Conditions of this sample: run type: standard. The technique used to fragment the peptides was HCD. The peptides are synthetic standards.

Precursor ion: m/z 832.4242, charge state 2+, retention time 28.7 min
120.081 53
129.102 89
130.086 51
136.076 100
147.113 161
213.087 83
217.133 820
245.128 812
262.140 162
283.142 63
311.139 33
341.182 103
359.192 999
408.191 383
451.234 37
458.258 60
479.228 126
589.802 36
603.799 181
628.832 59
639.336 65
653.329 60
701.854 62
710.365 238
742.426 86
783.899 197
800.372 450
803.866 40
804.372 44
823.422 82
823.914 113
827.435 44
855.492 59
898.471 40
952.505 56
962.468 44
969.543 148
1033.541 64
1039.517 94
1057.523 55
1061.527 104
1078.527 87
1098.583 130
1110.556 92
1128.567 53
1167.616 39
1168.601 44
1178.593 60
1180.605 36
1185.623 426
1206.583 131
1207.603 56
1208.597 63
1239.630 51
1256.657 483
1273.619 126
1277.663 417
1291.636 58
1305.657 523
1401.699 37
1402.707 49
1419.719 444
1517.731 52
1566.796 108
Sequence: PFYASENLRQVPDK (almost certain, 99%)
PTMs: none | Explained intensity: 83% | Stretches of unproven order: N7-L8
Identified fragments:
120.081 53 immonium F
129.102 89 y1-H2O
130.086 51 y1-NH3
136.076 100 immonium Y
147.113 161 y1
213.087 83 internal PD
217.133 820 a2
245.128 812 b2
262.140 162 y2
283.142 63 internal FY-CO
311.139 33 internal FY
341.182 103 y3-H2O
359.192 999 y3
408.191 383 b3
451.234 37 a4
458.258 60 y4
479.228 126 b4
589.802 36 n/a
603.799 181 b10(2+)
628.832 59 y11(2+)
639.336 65 n/a
653.329 60 b11(2+)
701.854 62 b12(2+)
710.365 238 y12(2+)
742.426 86 y6
783.899 197 y13(2+)
800.372 450 n/a
803.866 40 n/a
804.372 44 n/a
823.422 82 parent-H2O(2+)
823.914 113 parent-NH3(2+)
827.435 44 n/a
855.492 59 n/a
898.471 40 n/a
952.505 56 n/a
962.468 44 n/a
969.543 148 y8
1033.541 64 n/a
1039.517 94 n/a
1057.523 55 n/a
1061.527 104 n/a
1078.527 87 b9
1098.583 130 y9
1110.556 92 n/a
1128.567 53 n/a
1167.616 39 y10-H2O
1168.601 44 y10-NH3
1178.593 60 a10
1180.605 36 n/a
1185.623 426 y10
1206.583 131 b10
1207.603 56 n/a
1208.597 63 n/a
1239.630 51 y11-NH3
1256.657 483 y11
1273.619 126 n/a
1277.663 417 a11
1291.636 58 n/a
1305.657 523 b11
1401.699 37 y12-H2O
1402.707 49 b12
1419.719 444 y12
1517.731 52 b13
1566.796 108 y13